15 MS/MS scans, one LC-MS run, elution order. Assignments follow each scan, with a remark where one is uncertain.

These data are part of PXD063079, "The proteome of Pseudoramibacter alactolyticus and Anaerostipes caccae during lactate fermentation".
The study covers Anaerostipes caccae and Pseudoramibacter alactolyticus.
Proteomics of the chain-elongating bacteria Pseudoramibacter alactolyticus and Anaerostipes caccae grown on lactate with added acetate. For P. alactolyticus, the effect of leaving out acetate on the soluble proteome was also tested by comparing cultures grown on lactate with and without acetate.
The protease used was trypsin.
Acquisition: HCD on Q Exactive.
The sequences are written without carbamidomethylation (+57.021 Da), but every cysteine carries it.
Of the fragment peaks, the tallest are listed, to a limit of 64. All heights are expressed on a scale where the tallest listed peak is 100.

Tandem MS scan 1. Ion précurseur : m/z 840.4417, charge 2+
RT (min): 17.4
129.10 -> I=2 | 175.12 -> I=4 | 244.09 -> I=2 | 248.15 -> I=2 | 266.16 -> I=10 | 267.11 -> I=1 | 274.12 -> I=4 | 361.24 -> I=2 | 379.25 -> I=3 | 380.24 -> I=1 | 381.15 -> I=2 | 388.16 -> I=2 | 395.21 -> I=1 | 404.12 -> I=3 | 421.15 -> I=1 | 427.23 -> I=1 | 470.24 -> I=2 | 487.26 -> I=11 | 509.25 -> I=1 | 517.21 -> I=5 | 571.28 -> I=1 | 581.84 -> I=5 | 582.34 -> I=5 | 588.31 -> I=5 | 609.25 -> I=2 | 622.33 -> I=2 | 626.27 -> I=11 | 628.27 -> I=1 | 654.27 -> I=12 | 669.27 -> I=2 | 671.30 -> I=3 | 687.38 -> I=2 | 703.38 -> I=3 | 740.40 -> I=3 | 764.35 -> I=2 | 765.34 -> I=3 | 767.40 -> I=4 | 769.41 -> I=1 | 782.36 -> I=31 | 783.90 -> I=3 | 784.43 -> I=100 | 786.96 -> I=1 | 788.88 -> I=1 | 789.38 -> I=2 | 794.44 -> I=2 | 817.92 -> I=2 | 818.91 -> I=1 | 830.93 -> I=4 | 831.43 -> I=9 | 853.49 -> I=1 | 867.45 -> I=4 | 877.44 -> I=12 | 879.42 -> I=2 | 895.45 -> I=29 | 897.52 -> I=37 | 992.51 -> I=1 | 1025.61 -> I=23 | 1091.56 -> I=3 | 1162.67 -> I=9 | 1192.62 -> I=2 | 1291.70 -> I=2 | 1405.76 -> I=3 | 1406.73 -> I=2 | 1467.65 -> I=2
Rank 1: LCNEHKIPVTPSGAR picked at isotope +1 (prob. 0.99)
Formula: C71H119N23O22S; Backbone bonds with an ion: 10 of 14; Taxon: Anaerostipes caccae; Observed mass: 1678.869 Da (M+1 peak)
Identified fragments: y1 at 175.12, NE internal at 244.09, HK internal at 266.16, EH internal at 267.11, b2 at 274.12, HKI internal at 379.25, NEH internal at 381.15, b3 at 388.16, EHK internal at 395.21, CNE internal at 404.12, y5-NH3 at 470.24, y5 at 487.26, NEHK internal at 509.25, b4 at 517.21, y6-NH3 at 571.28, y11++ at 581.84, y11++ M+1 at 582.34, y6 at 588.31, a5 at 626.27, b5 at 654.27, y7 at 687.38, y13++ at 703.38, b6-H2O at 764.35, b6-NH3 at 765.34, y8-NH3 at 767.40, b6 at 782.36, y8 at 784.43, p-H2O++ at 830.93, p-NH3++ at 831.43, a7 at 867.45, b7-H2O at 877.44, b7 at 895.45, y9 at 897.52, b8 at 992.51, y10 at 1025.61, b9 at 1091.56, y11 at 1162.67, b10 at 1192.62, y13 at 1405.76

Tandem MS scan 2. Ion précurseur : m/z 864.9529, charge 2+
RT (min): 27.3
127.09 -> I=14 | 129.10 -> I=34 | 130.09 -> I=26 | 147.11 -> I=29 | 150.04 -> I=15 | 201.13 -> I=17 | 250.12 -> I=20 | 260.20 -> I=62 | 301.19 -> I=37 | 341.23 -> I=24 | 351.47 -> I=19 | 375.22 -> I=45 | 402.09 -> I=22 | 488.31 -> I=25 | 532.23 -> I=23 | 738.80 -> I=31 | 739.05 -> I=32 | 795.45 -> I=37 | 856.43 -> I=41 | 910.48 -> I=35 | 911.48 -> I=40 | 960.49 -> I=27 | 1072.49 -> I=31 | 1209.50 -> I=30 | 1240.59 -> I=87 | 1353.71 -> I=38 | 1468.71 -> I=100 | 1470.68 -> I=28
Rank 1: RIAGSPNVDTNDLDLK picked at isotope +1 (prob. 0.90)
Formula: C72H122N22O27; Backbone bonds with an ion: 7 of 15; Taxon: Anaerostipes caccae; Observed mass: 1727.891 Da (M+1 peak)
Identified fragments: y1-H2O at 129.10, y1-NH3 at 130.09, y1 at 147.11, y2 at 260.20, b3 at 341.23, y3 at 375.22, y4 at 488.31, b8 at 795.45, b9 at 910.48, b12 at 1240.59, b14 at 1468.71

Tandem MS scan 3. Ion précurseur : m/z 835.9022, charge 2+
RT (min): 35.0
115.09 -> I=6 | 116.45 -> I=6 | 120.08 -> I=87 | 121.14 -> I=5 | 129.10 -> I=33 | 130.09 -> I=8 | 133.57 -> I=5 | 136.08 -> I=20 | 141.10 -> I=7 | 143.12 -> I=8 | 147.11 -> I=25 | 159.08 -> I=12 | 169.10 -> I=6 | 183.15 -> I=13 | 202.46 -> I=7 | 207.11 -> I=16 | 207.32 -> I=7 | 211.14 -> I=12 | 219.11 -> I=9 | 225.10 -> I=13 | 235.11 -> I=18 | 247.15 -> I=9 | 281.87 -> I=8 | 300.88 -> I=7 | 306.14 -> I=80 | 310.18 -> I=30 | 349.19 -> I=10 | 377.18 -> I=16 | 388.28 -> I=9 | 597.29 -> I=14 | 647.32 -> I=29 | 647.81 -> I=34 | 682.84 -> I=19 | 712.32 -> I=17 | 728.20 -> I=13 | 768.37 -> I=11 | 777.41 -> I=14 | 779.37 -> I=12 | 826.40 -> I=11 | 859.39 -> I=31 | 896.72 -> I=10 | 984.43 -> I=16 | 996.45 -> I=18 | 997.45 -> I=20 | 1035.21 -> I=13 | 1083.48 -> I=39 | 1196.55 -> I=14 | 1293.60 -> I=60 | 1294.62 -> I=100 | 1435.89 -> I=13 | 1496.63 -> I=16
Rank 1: TGFAPISHFDASEYK picked at isotope +1 (prob. 0.99)
Formula: C77H108N18O24; Backbone bonds with an ion: 11 of 14; Taxon: Anaerostipes caccae; Observed mass: 1669.790 Da (M+1 peak)
Identified fragments: imm. F at 120.08, y1-H2O at 129.10, y1-NH3 at 130.09, imm. Y at 136.08, y1 at 147.11, b2 at 159.08, AP internal at 169.10, PI-CO internal at 183.15, PI internal at 211.14, FA internal at 219.11, SH internal at 225.10, b3 at 306.14, y2 at 310.18, a4 at 349.19, b4 at 377.18, y5 at 597.29, y11++ at 647.32, y11++ M+1 at 647.81, y12++ at 682.84, y6 at 712.32, p-H2O++ at 826.40, y7 at 859.39, y8 at 996.45, y8 M+1 at 997.45, y9 at 1083.48, y10 at 1196.55, y11 at 1293.60, y11 M+1 at 1294.62

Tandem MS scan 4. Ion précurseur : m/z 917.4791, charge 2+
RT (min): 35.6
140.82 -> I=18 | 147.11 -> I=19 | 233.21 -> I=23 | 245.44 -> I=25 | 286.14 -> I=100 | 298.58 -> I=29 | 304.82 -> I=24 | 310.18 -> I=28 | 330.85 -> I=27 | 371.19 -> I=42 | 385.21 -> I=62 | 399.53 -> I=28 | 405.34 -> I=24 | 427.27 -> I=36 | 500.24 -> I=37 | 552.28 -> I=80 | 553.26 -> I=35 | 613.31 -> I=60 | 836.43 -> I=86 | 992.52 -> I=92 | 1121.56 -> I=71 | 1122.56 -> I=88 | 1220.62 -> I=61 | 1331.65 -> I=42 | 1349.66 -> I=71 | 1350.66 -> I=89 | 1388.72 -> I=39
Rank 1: IGDVVEVEGVGQVNQYK picked at isotope +1 (prob. 0.99)
Formula: C80H129N21O28; Backbone bonds with an ion: 10 of 16; Taxon: Anaerostipes caccae; Observed mass: 1832.944 Da (M+1 peak)
Identified fragments: y1 at 147.11, b3 at 286.14, y2 at 310.18, GDVV internal at 371.19, b4 at 385.21, y4 at 552.28, b6 at 613.31, y7 at 836.43, y9 at 992.52, y10 at 1121.56, y11 at 1220.62, y12-H2O at 1331.65, y12 at 1349.66, y12 M+1 at 1350.66

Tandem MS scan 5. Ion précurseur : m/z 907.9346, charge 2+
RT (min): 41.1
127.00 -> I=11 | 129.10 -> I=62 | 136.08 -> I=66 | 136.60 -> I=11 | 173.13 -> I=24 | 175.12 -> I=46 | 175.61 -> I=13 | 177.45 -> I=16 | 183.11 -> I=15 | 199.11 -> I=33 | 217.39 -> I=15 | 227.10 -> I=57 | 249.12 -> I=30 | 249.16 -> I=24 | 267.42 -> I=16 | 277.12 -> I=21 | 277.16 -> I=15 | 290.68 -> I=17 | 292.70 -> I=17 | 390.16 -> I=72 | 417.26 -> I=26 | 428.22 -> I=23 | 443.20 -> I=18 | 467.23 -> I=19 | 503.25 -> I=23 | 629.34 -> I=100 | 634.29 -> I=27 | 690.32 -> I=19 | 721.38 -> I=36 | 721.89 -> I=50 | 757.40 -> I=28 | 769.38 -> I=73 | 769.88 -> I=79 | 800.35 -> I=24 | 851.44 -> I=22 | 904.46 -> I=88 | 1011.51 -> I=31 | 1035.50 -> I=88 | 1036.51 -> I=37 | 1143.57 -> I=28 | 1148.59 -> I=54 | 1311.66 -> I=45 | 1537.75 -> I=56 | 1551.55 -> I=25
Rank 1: FEPEYLMFQPDNKR picked at isotope +1 (prob. 0.99)
Formula: C83H120N20O24S; Backbone bonds with an ion: 9 of 13; Taxon: Anaerostipes caccae; Observed mass: 1813.855 Da (M+1 peak)
Identified fragments: imm. Y at 136.08, y1 at 175.12, EP-CO internal at 199.11, EP internal at 227.10, a2 at 249.12, YL-CO internal at 249.16, b2 at 277.12, YL internal at 277.16, PEY internal at 390.16, y3 at 417.26, PEYL internal at 503.25, y5 at 629.34, PEYLM internal at 634.29, y6 at 757.40, y12++ at 769.38, y12++ M+1 at 769.88, y7 at 904.46, y8 at 1035.50, y9 at 1148.59, y10 at 1311.66, y12 at 1537.75

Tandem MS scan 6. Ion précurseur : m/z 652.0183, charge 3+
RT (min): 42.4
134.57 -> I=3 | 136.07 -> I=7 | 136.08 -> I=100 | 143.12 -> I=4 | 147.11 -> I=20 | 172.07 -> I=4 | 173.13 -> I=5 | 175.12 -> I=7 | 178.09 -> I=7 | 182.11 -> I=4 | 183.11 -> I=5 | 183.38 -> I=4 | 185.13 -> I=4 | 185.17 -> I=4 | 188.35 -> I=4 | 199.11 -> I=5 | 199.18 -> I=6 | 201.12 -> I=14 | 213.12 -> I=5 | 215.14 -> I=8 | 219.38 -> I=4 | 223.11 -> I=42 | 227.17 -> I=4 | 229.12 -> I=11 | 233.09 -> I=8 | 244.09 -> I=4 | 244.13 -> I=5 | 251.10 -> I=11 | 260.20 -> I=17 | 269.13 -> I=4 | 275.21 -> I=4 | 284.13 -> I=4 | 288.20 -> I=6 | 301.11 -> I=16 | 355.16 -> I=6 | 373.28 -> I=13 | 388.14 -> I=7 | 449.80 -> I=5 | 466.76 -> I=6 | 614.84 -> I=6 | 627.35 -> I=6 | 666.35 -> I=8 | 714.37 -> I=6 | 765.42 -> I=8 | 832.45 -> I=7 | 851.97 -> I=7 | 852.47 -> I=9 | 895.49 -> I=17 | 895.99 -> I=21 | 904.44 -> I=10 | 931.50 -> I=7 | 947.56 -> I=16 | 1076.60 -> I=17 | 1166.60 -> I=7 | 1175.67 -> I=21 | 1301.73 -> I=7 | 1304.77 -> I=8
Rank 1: YSGNEVKVEGEQFLIIK picked at isotope +1 (prob. 0.99)
Formula: C89H141N21O28; Backbone bonds with an ion: 8 of 16; Taxon: Pseudoramibacter alactolyticus; Observed mass: 1953.033 Da (M+1 peak)
Identified fragments: imm. Y at 136.08, y1 at 147.11, GN internal at 172.07, LI-CO internal at 199.18, EV-CO internal at 201.12, a2 at 223.11, LI internal at 227.17, EV internal at 229.12, b2-H2O at 233.09, NE internal at 244.09, b2 at 251.10, y2 at 260.20, GNE internal at 301.11, y3 at 373.28, SGNE internal at 388.14, y15++ at 851.97, y15++ M+1 at 852.47, y16++ at 895.49, y16++ M+1 at 895.99, y8 at 947.56, y9 at 1076.60, y10 at 1175.67

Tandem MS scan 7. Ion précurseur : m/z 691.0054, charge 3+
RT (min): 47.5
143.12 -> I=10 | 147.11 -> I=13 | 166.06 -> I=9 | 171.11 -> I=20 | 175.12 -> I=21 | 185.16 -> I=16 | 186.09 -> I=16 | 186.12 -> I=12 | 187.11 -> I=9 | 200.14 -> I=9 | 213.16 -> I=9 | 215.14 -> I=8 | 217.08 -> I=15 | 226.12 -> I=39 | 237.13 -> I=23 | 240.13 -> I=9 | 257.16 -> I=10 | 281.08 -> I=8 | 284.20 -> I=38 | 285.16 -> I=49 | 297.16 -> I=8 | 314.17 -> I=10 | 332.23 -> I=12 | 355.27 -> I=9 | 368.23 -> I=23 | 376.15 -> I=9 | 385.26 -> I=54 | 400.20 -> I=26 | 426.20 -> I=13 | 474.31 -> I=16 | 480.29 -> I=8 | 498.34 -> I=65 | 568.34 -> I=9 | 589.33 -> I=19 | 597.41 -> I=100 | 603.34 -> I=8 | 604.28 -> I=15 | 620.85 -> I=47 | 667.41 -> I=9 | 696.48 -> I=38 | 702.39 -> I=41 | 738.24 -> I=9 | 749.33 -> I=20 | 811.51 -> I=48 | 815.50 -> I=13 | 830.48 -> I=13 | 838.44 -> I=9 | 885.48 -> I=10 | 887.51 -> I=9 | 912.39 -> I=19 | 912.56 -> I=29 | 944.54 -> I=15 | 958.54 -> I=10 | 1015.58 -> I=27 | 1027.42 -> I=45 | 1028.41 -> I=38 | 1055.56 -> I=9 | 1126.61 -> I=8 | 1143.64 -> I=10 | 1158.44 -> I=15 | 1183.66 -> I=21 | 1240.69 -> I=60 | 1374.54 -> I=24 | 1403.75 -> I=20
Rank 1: VHYYEGYDMTDVVLPIR picked at isotope +1 (prob. 0.99)
Formula: C95H140N22O28S; Backbone bonds with an ion: 12 of 16; Taxon: Anaerostipes caccae; Observed mass: 2069.994 Da (M+1 peak)
Identified fragments: y1 at 175.12, VL-CO internal at 185.16, VL internal at 213.16, TD internal at 217.08, b2 at 237.13, DVV internal at 314.17, y3-NH3 at 368.23, y3 at 385.26, b3 at 400.20, y4 at 498.34, y5 at 597.41, y6 at 696.48, b6 at 749.33, y7 at 811.51, b7 at 912.39, y8 at 912.56, b8 at 1027.42, b11 at 1374.54

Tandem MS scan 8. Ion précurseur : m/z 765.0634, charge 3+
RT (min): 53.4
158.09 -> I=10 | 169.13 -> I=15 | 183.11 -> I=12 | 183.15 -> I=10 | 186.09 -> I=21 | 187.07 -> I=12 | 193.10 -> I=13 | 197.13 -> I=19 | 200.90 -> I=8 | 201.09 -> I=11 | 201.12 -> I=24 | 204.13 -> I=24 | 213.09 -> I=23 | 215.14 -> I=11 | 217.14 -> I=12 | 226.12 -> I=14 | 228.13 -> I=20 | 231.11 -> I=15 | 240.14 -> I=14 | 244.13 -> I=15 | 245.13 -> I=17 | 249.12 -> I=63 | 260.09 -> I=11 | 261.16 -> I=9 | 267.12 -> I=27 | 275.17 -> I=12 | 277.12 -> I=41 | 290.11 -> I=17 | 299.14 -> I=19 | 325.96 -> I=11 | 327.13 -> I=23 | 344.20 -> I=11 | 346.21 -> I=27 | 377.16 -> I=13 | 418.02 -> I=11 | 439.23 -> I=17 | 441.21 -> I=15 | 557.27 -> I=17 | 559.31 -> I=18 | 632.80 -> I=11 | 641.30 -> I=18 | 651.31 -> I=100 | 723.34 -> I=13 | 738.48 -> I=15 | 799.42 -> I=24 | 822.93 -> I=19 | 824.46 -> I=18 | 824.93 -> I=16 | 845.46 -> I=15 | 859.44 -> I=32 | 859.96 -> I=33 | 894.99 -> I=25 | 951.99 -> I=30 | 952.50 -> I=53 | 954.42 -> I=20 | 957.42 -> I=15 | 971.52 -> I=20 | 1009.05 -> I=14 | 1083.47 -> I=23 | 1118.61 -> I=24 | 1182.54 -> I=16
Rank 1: EFINAAGDEKVFFHDIIAAGK picked at isotope +1 (prob. 0.90)
Formula: C106H158N26O31; Backbone bonds with an ion: 9 of 20; Taxon: Anaerostipes caccae; Observed mass: 2292.168 Da (M+1 peak)
Identified fragments: y2 at 204.13, a2 at 249.12, y3 at 275.17, b2 at 277.12, y4 at 346.21, b5-H2O at 557.27, y8 at 824.46, y16++ at 859.44, y18++ at 951.99, y18++ M+1 at 952.50, y9 at 971.52, y10 at 1118.61

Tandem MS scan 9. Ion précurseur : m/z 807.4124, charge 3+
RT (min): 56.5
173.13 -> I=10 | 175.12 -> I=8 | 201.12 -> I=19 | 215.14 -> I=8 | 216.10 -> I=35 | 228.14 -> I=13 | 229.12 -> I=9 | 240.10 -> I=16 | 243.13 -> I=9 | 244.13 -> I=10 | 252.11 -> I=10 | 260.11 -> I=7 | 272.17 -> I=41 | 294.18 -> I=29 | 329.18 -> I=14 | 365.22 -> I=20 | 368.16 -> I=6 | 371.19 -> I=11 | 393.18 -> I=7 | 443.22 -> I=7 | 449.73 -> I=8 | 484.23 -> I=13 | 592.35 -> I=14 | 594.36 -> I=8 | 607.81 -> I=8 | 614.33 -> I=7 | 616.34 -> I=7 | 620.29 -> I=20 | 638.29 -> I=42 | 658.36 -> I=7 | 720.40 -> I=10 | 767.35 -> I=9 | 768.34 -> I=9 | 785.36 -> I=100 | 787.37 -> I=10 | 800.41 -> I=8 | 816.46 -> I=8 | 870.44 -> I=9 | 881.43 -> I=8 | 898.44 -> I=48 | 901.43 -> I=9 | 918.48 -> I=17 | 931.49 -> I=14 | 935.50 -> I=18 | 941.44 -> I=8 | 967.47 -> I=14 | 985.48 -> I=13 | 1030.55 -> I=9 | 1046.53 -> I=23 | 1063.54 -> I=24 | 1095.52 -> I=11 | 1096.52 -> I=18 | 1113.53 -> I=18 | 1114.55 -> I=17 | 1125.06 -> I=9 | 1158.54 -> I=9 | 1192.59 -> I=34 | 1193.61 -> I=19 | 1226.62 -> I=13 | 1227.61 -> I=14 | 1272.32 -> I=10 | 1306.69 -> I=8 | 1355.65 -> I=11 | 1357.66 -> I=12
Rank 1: HNIDSAFISQLEQQSQNLAFK picked at isotope +2 (prob. 0.99)
Formula: C106H164N30O35; Backbone bonds with an ion: 13 of 20; Taxon: Anaerostipes caccae; Observed mass: 2419.215 Da (M+2 peak)
Identified fragments: IS-CO internal at 173.13, IS internal at 201.12, LE-CO internal at 215.14, SQ internal at 216.10, NI internal at 228.14, ID internal at 229.12, LE internal at 243.13, b2 at 252.11, y2 at 294.18, ISQ internal at 329.18, y3 at 365.22, QLE internal at 371.19, b7++ at 393.18, SQNL internal at 443.22, b8++ at 449.73, b9-H2O++ at 484.23, y5 at 592.35, b6-H2O at 620.29, b6 at 638.29, y6 at 720.40, b7-H2O at 767.35, b7-NH3 at 768.34, b7 at 785.36, b8-NH3 at 881.43, b8 at 898.44, y8-NH3 at 918.48, y8 at 935.50, b9-H2O at 967.47, b9 at 985.48, y9-NH3 at 1046.53, y9 at 1063.54, b10-H2O at 1095.52, b10-H2O M+1 at 1096.52, b10 at 1113.53, y10 at 1192.59, b11 at 1226.62, b11 M+1 at 1227.61, b12 at 1355.65

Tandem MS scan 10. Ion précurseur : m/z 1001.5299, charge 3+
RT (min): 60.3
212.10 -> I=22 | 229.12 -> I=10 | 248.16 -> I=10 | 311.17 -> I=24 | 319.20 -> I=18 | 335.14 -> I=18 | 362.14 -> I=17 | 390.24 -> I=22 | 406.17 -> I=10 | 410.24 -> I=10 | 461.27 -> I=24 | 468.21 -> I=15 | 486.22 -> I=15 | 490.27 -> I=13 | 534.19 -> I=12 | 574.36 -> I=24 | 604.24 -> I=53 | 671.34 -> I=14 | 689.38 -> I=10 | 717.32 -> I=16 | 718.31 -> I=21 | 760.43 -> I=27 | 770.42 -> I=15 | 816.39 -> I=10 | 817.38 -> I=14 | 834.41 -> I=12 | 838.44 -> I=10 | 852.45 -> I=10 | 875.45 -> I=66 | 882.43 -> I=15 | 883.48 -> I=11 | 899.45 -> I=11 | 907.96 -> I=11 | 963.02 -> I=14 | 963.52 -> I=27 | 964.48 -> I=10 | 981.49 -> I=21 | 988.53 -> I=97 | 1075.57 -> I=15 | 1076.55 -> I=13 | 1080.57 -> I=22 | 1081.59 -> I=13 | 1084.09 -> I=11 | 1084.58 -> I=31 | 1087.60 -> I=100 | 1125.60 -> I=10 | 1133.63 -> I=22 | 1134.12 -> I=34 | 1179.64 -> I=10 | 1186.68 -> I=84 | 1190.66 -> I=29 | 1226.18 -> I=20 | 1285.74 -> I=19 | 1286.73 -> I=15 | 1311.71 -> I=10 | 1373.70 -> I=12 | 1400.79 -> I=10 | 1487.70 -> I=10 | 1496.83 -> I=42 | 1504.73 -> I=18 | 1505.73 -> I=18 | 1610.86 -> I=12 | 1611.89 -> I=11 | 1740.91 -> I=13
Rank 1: ESYGNALVELGKEN[Deamidated]PNVVVLDADLAAATK picked at isotope +1 (prob. 0.65); or ESYGNALVELGKENPNVVVLDADLAAATK picked at isotope +2 (prob. 0.20); or other (prob. 0.15)
A deamidated peptide is hard to tell from a heavier isotope of the unmodified one.
Taxon: Anaerostipes caccae; Observed mass: 3001.568 Da (M+1 peak)
Identified fragments, taking the likeliest candidate: PN internal at 212.10, VE internal at 229.12, y2 at 248.16, PNV internal at 311.17, y3 at 319.20, YGN internal at 335.14, b3-H2O at 362.14, y4 at 390.24, YGNA internal at 406.17, PNVV internal at 410.24, y5 at 461.27, b5-NH3 at 534.19, y6 at 574.36, b6-H2O at 604.24, y7 at 689.38, b7-H2O at 717.32, b7-NH3 at 718.31, y8 at 760.43, b8-H2O at 816.39, b8-NH3 at 817.38, b8 at 834.41, y9 at 875.45, b17-H2O++ at 899.45, y19++ at 963.52, y10 at 988.53, y21-H2O++ at 1075.57, b10 at 1076.55, y21++ at 1084.58, y11 at 1087.60, y22-NH3++ at 1125.60, y22++ at 1134.12, y12 at 1186.68, y23++ at 1190.66, y24++ at 1226.18, y13 at 1285.74, y26++ at 1311.71, b14-H2O at 1487.70, y15 at 1496.83, b14 at 1505.73, y17 at 1740.91

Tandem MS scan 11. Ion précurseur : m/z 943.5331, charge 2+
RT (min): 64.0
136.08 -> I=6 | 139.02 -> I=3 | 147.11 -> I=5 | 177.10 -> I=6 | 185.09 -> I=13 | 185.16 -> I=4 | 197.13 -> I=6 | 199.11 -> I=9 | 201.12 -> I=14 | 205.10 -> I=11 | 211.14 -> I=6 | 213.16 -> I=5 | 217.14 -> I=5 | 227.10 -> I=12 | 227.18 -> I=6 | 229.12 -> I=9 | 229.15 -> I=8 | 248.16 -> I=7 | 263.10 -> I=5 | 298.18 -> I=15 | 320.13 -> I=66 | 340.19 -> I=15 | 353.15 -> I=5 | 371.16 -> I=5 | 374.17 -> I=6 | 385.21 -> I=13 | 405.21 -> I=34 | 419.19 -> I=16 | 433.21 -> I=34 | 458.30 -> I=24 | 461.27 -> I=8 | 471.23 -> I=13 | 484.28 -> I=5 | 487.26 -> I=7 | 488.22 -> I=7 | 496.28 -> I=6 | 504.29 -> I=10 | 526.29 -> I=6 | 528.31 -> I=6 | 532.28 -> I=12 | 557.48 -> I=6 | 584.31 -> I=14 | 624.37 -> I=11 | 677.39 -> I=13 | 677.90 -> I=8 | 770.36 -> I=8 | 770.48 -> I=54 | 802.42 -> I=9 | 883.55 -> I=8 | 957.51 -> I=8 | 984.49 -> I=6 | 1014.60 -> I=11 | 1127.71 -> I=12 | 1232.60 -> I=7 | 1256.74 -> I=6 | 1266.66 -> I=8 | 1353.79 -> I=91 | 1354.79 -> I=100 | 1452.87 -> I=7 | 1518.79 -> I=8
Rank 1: GFDIVPEIMIPLVGEKK picked at isotope +1 (prob. 0.99)
Formula: C88H145N19O24S; Backbone bonds with an ion: 11 of 16; Taxon: Anaerostipes caccae; Observed mass: 1885.052 Da (M+1 peak)
Identified fragments: y1 at 147.11, a2 at 177.10, IV-CO internal at 185.16, VP internal at 197.13, PE-CO internal at 199.11, DI-CO internal at 201.12, b2 at 205.10, IP internal at 211.14, IV internal at 213.16, PE internal at 227.10, DI internal at 229.12, FD internal at 263.10, b3 at 320.13, PEI internal at 340.19, EIM internal at 374.17, a4 at 405.21, b4 at 433.21, y4 at 461.27, PEIM internal at 471.23, EIMI internal at 487.26, PLVGE internal at 496.28, a5 at 504.29, b5 at 532.28, PEIMI internal at 584.31, PLVGEK internal at 624.37, y12++ at 677.39, y7 at 770.48, y8 at 883.55, b9-H2O at 984.49, y9 at 1014.60, y10 at 1127.71, y11 at 1256.74, y12 at 1353.79, y12 M+1 at 1354.79, y13 at 1452.87

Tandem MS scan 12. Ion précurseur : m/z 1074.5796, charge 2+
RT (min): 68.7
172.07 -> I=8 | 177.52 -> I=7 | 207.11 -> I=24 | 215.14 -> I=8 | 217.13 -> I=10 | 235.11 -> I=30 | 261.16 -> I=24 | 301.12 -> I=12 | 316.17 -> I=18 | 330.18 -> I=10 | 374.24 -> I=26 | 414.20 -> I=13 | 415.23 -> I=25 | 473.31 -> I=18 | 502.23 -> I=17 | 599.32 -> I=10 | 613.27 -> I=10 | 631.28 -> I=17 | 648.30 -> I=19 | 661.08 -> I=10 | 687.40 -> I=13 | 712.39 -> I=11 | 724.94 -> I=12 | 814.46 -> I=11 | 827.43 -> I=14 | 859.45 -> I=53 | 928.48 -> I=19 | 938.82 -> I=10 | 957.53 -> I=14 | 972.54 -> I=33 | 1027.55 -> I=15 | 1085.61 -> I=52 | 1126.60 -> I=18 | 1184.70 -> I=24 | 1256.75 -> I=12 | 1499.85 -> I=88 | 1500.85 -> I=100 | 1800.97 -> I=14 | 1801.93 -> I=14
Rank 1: SFIGNEPFAVLLGDDVVINK picked at isotope +1 (prob. 0.99)
Formula: C99H155N23O30; Backbone bonds with an ion: 10 of 19; Taxon: Anaerostipes caccae; Observed mass: 2147.145 Da (M+1 peak)
Identified fragments: GN internal at 172.07, a2 at 207.11, b2 at 235.11, y2 at 261.16, GNE internal at 301.12, PFA internal at 316.17, b3-H2O at 330.18, y3 at 374.24, IGNE internal at 414.20, PFAV internal at 415.23, y4 at 473.31, b5-NH3 at 502.23, b6-NH3 at 631.28, b6 at 648.30, y6 at 687.40, y8 at 859.45, y9 at 972.54, y10 at 1085.61, y11 at 1184.70, y14 at 1499.85, y14 M+1 at 1500.85

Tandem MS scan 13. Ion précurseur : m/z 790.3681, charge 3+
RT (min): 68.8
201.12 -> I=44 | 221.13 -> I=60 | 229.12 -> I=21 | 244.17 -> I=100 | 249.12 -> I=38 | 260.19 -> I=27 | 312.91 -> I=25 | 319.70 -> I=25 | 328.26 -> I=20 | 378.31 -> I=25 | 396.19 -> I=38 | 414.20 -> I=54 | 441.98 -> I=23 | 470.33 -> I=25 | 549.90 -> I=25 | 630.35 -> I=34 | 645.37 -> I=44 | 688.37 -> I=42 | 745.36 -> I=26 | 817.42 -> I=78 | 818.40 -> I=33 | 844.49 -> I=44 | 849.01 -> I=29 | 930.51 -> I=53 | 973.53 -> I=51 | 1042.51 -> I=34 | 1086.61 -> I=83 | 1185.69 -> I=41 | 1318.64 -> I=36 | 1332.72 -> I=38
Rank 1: IANDPSFGM[Oxidation]TMEQLEAIMEPK picked at isotope +1 (prob. 0.65); or IANDPSFGMTM[Oxidation]EQLEAIMEPK picked at isotope +1 (prob. 0.15); or IANDP[Oxidation]SFGMTMEQLEAIMEPK picked at isotope +1 (prob. 0.10)
The doubt is over which residue is modified.
Taxon: Anaerostipes caccae; Observed mass: 2368.082 Da (M+1 peak)
Identified fragments, taking the likeliest candidate: y2 at 244.17, b4-H2O at 396.19, b4 at 414.20, y6 at 688.37, b7 at 745.36, y7 at 817.42, y8 at 930.51, y11 at 1318.64

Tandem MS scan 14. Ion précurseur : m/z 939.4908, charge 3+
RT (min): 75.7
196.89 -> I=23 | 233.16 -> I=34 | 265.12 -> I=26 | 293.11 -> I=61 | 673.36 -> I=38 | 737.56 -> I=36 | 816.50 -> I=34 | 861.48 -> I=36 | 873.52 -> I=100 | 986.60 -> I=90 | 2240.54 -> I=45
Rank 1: EYIPAVGAGIEEAAQ[Deamidated]CGILGGFPVLGVK (prob. 0.50); or EYIPAVGAGIEEAAQCGILGGFPVLGVK picked at isotope +1 (prob. 0.10); or other (prob. 0.40)
A deamidated peptide is hard to tell from a heavier isotope of the unmodified one.
Observed mass: 2815.451 Da
Identified fragments, taking the likeliest candidate: a2 at 265.12, b2 at 293.11, b6 at 673.36, y8 at 816.50, y9 at 873.52, y10 at 986.60

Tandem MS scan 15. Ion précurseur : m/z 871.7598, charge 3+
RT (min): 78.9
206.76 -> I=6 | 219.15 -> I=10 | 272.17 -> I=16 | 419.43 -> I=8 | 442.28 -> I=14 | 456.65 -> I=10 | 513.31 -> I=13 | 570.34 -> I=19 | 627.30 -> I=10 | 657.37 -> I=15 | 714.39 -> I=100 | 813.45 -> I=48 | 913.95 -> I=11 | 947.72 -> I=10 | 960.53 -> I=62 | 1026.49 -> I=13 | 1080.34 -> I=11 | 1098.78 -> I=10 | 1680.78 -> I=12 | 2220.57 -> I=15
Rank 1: SVTIDELMEDGYEAVFVGSGAGLPR picked at isotope +1 (prob. 0.90)
Formula: C114H178N28O40S; Backbone bonds with an ion: 8 of 24; Taxon: Anaerostipes caccae; Observed mass: 2612.258 Da (M+1 peak)
Identified fragments: y2 at 272.17, y4 at 442.28, y5 at 513.31, y6 at 570.34, b6-H2O at 627.30, y7 at 657.37, y8 at 714.39, y9 at 813.45, y10 at 960.53